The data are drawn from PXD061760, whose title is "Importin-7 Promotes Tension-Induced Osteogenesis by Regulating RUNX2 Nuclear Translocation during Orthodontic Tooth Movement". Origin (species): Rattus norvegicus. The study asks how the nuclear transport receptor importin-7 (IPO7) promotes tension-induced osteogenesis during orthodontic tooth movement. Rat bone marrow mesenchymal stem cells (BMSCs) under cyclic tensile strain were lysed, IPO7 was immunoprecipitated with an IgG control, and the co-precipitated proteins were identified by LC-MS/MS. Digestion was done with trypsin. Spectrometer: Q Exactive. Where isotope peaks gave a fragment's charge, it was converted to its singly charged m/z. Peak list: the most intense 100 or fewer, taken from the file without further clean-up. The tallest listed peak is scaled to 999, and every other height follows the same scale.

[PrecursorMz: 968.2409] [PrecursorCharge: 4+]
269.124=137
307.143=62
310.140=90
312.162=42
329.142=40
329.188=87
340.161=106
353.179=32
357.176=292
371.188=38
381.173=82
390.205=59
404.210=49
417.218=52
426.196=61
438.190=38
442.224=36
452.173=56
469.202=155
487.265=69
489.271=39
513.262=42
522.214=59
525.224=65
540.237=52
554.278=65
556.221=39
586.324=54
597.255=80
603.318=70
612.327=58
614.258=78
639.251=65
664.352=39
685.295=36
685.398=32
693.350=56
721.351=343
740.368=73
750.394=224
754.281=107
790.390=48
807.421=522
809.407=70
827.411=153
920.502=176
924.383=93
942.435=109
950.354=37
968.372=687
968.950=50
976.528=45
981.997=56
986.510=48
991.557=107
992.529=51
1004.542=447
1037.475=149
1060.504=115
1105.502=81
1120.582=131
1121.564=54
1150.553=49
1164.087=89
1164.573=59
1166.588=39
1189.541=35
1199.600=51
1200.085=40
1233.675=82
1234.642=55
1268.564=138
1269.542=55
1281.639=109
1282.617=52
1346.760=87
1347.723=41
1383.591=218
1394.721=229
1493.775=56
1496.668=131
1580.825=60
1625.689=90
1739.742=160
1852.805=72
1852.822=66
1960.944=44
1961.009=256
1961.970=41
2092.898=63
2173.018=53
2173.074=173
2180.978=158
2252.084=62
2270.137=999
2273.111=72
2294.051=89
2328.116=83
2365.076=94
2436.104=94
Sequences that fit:
1. LGLPPGEGSPVPGNAEAGPPDPDESSVLLEAIGPVHQNR (90%)
Modifications: none | Theoretical neutral mass: 3868.9232 Da | Precursor error: +2.9 ppm | Backbone bonds with an ion: 16 of 38 | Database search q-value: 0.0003 | Measured neutral mass: 3868.934 Da
Explained peaks: 269.124: internal PGN; 310.140: internal PPD; 329.142: internal AEAG; 340.161: internal PGNA; 404.210: y7^2+; 417.218: y3; 469.202: internal PGNAE; 540.237: internal PGNAEA; 554.278: y4; 664.352: b7; 750.394: y6; 790.390: y7-NH3; 807.421: y7; 920.502: y8; 986.510: b11-H2O; 991.557: y9; 1004.542: b11; 1120.582: y10; 1164.087: y22^2+; 1199.600: y23^2+; 1233.675: y11; 1346.760: y12; 1961.009: y18; 2173.074: y20; 2252.084: y21-H2O; 2270.137: y21